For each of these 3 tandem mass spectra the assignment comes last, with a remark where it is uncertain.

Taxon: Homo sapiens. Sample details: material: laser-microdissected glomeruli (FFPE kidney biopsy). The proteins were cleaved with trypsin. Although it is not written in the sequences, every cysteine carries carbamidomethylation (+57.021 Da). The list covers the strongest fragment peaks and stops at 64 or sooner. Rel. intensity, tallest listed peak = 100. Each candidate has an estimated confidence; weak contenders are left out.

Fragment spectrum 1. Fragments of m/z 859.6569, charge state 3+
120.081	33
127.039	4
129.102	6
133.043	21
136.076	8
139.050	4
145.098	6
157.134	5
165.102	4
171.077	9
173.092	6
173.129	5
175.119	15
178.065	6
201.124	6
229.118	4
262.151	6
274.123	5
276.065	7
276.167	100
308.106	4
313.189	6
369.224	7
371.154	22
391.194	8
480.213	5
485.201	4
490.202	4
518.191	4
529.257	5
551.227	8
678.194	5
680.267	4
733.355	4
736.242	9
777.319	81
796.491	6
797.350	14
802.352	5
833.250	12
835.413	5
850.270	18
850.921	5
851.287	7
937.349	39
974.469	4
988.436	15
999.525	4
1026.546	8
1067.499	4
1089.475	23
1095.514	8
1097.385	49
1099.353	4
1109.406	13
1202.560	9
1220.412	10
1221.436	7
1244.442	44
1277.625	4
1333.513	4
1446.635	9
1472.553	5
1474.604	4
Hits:
1. TACDCQNPSADLFCCPECDTR: 99%
Mods: only the fixed ones | From protein: Protein kinase C-binding protein NELL1 (NELL1, Q92832) | Position in protein: 669-689 | Measured neutral mass: 2575.949 Da | Residues the ladder does not order: T1-A2, C3-Q6, P8-A10
Peak identities:
120.081	33	immonium F
127.039	4	?
129.102	6	?
133.043	21	immonium C(cam)
136.076	8	?
139.050	4	?
145.098	6	a2
157.134	5	?
165.102	4	?
171.077	9	?
173.092	6	b2
173.129	5	?
175.119	15	y1
178.065	6	?
201.124	6	DL-CO internal
229.118	4	DL internal
262.151	6	?
274.123	5	?
276.065	7	CD internal
276.167	100	y2
308.106	4	FC internal
313.189	6	?
369.224	7	?
371.154	22	PSAD internal
391.194	8	y3
480.213	5	?
485.201	4	?
490.202	4	?
518.191	4	?
529.257	5	?
551.227	8	y4
678.194	5	?
680.267	4	y5
733.355	4	?
736.242	9	b6
777.319	81	y6
796.491	6	?
797.350	14	?
802.352	5	?
833.250	12	b7-NH3
835.413	5	?
850.270	18	b7
850.921	5	?
851.287	7	?
937.349	39	y7
974.469	4	?
988.436	15	?
999.525	4	?
1026.546	8	?
1067.499	4	?
1089.475	23	?
1095.514	8	?
1097.385	49	y8
1099.353	4	?
1109.406	13	?
1202.560	9	?
1220.412	10	b11
1221.436	7	?
1244.442	44	y9
1277.625	4	?
1333.513	4	b12
1446.635	9	?
1472.553	5	y11
1474.604	4	?

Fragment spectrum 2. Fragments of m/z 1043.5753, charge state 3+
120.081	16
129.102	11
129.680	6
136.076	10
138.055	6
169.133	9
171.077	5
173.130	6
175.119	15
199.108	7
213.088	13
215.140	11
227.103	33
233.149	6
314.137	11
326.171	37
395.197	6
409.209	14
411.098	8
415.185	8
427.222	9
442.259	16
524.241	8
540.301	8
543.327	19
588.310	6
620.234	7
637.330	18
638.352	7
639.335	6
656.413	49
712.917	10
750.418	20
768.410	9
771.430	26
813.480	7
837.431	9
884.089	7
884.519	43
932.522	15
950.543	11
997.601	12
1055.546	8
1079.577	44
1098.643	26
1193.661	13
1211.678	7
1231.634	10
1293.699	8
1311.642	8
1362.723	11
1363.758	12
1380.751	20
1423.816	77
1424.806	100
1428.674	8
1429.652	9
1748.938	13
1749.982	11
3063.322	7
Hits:
1. GISHELISLEITSPEVPDLTIIDLPGITR: 99%
Mods: none | From protein: Interferon-induced GTP-binding protein Mx2 (MX2, P20592) | Position in protein: 203-231 | Measured neutral mass: 3127.704 Da | Residues the ladder does not order: G1-H4, I11-T12, P14-V16, P17-L19, P25-T28
Peak identities:
120.081	16	?
129.102	11	?
129.680	6	?
136.076	10	?
138.055	6	?
169.133	9	?
171.077	5	?
173.130	6	?
175.119	15	y1
199.108	7	PE-CO internal
213.088	13	PD internal
215.140	11	IT internal
227.103	33	PE internal
233.149	6	?
314.137	11	SPE internal
326.171	37	PEV internal
395.197	6	b4
409.209	14	?
411.098	8	?
415.185	8	TSPE internal
427.222	9	?
442.259	16	?
524.241	8	b5
540.301	8	PDLTI internal
543.327	19	y5
588.310	6	?
620.234	7	?
637.330	18	b6
638.352	7	b12-H2O^2
639.335	6	?
656.413	49	y6
712.917	10	?
750.418	20	b7
768.410	9	?
771.430	26	y7
813.480	7	?
837.431	9	b8
884.089	7	?
884.519	43	y8
932.522	15	b9-H2O
950.543	11	b9
997.601	12	y9
1055.546	8	?
1079.577	44	b10
1098.643	26	y10
1193.661	13	?
1211.678	7	?
1231.634	10	?
1293.699	8	b12
1311.642	8	?
1362.723	11	b13-H2O
1363.758	12	?
1380.751	20	b13
1423.816	77	y13
1424.806	100	?
1428.674	8	?
1429.652	9	?
1748.938	13	?
1749.982	11	?
3063.322	7	?

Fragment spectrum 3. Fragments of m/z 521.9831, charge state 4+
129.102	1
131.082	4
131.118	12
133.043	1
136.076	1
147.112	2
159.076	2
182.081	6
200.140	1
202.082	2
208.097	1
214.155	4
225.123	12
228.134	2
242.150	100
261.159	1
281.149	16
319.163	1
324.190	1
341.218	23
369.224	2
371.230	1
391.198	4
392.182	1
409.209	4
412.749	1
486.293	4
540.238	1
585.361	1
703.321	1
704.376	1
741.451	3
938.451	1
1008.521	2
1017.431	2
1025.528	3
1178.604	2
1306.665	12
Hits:
1. YRHPGCYTCADCGLNLK: 60%
2. something unlisted: 40%
Measured neutral mass: 2083.903 Da
Peak identities:
129.102	1	y1-H2O
131.082	4	?
131.118	12	?
133.043	1	immonium C(cam)
136.076	1	immonium Y
147.112	2	y1
159.076	2	?
182.081	6	?
200.140	1	?
202.082	2	?
208.097	1	?
214.155	4	?
225.123	12	?
228.134	2	?
242.150	100	?
261.159	1	?
281.149	16	?
319.163	1	?
324.190	1	?
341.218	23	?
369.224	2	?
371.230	1	?
391.198	4	?
392.182	1	?
409.209	4	?
412.749	1	?
486.293	4	?
540.238	1	?
585.361	1	?
703.321	1	?
704.376	1	y6
741.451	3	?
938.451	1	?
1008.521	2	?
1017.431	2	b8-H2O
1025.528	3	?
1178.604	2	?
1306.665	12	?